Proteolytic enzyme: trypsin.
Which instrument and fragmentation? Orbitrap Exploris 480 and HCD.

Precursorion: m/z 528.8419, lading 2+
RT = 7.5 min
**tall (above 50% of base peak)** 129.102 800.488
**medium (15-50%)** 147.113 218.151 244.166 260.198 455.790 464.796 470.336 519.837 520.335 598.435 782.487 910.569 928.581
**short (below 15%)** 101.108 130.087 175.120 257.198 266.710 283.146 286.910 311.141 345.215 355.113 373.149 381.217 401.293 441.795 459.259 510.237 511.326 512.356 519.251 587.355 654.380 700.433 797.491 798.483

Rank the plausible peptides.
KKSDKPLLK
How sure: 99%
Also possible: none close

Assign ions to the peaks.
147.11 y_1
260.20 y_2
470.34 y_4
598.44 y_5
800.49 y_7
928.58 y_8
464.80 y_8++
257.20 b_2
459.26 b_4
587.36 b_5
797.49 b_7
910.57 b_8
455.79 b_8++
129.10 y_1-H2O
130.09 y_1-NH3
782.49 y_7-H2O
101.11 a_1
519.84 p-H2O++
520.34 p-NH3++

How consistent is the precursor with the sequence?
The theoretical value, m/z 528.8424, yields a relative error of -1.0 ppm.